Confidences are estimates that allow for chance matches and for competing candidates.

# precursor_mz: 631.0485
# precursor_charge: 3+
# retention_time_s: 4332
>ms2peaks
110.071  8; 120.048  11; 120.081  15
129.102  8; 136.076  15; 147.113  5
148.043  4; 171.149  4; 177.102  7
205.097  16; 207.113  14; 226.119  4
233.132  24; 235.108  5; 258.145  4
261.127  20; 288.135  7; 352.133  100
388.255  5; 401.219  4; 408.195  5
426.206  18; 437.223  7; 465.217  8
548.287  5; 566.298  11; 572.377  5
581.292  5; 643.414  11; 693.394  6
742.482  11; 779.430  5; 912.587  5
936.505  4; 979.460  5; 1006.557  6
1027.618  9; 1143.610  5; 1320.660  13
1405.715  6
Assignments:
147.113  y1
572.377  y5
129.102  y1-H2O
258.145  y2-NH3
226.119  b3-H2O
Candidate: GSVVPVTVIEAGPLVVVQK 0.60
Measured neutral mass: 1890.124 Da

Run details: The proteins underwent trypsin digestion. Acquired on Orbitrap Exploris 480.